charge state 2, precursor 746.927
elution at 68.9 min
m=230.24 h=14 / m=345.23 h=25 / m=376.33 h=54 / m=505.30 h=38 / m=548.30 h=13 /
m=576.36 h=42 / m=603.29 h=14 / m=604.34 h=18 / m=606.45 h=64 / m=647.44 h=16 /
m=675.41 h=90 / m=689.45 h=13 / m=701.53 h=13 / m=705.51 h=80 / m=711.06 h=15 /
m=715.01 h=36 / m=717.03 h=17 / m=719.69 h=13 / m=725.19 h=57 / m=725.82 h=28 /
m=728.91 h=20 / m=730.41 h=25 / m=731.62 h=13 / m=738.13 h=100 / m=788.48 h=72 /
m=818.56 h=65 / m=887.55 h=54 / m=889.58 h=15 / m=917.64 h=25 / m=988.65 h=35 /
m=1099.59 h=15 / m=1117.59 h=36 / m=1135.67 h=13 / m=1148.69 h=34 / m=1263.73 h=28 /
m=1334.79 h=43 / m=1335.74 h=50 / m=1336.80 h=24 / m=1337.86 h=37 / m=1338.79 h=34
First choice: [TMT6plex]-DC[Carbamidomethyl]AVIVTQ[Deamidated]K[TMT6plex]
Confidence: 99%
Other contenders: nothing close
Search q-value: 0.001
Residues the ladder does not order: T7-Q8
Fragment assignments:
m=230.24 h=14 <?> / m=345.23 h=25 <b1> / m=376.33 h=54 <y1> / m=505.30 h=38 <b2 or y2> / m=548.30 h=13 <a3> /
m=576.36 h=42 <b3> / m=603.29 h=14 <?> / m=604.34 h=18 <?> / m=606.45 h=64 <y3> / m=647.44 h=16 <a4> /
m=675.41 h=90 <b4> / m=689.45 h=13 <?> / m=701.53 h=13 <?> / m=705.51 h=80 <y4> / m=711.06 h=15 <?> /
m=715.01 h=36 <?> / m=717.03 h=17 <?> / m=719.69 h=13 <?> / m=725.19 h=57 <?> / m=725.82 h=28 <?> /
m=728.91 h=20 <?> / m=730.41 h=25 <?> / m=731.62 h=13 <?> / m=738.13 h=100 <parent-H2O++> / m=788.48 h=72 <b5> /
m=818.56 h=65 <y5> / m=887.55 h=54 <b6> / m=889.58 h=15 <?> / m=917.64 h=25 <y6> / m=988.65 h=35 <y7> /
m=1099.59 h=15 <b8-H2O> / m=1117.59 h=36 <b8> / m=1135.67 h=13 <?> / m=1148.69 h=34 <y8> / m=1263.73 h=28 <?> /
m=1334.79 h=43 <?> / m=1335.74 h=50 <?> / m=1336.80 h=24 <?> / m=1337.86 h=37 <?> / m=1338.79 h=34 <?>

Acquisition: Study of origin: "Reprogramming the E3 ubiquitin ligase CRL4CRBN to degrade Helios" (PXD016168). The sample was sourced from Homo sapiens. Sample details: run type: fraction series; strain: Jurkat; material: cells; health: T-cell acute lymphoblastic leukemia cell line; time: 4 hours; tmt channels: vehicle (DMSO) x3, ALV1 1 µM, ALV2 1 µM; fraction: 19. Peptides were produced with trypsin as the protease. The mass spectrometer used was Orbitrap Fusion Lumos, with CID as the fragmentation method. Fragment masses are of low resolution, good to about 0.5 m/z.